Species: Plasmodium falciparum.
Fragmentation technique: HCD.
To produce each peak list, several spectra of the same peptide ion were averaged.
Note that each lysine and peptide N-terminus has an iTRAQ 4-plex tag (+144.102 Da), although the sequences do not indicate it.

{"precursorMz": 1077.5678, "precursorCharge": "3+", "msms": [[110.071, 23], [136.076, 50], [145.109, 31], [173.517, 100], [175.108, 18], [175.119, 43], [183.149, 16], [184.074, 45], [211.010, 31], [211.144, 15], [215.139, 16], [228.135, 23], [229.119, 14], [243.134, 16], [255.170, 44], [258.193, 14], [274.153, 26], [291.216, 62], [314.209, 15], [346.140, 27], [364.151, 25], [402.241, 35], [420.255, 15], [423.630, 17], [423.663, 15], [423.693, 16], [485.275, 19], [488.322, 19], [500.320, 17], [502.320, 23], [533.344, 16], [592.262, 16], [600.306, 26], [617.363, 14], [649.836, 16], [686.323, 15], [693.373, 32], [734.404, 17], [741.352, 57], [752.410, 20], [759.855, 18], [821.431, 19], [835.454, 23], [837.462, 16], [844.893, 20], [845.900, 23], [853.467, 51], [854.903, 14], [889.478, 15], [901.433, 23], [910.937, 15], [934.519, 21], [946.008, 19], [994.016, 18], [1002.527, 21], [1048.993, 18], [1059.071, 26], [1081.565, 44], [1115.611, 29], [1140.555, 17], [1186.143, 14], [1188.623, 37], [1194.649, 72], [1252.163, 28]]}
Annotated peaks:
y1 175.119
y7 741.352
y10 1081.565
y11 1194.649
b1 258.193
b3 502.320
b5 752.410
b6 853.467
b5-H2O 734.404
b6-H2O 835.454
int(SLL) 314.209
immonium Y 136.076
tag ion 145.109
Putative peptide: LLMSYTPFNSPSLLAEQINILGTYSGTR (prob. 90%)
Elemental formula: C143[13C]3H232N35[15N]O44S
Theoretical neutral mass: 3229.6815 Da
Intensity explained: 28%
Cleavages seen: 8 of 27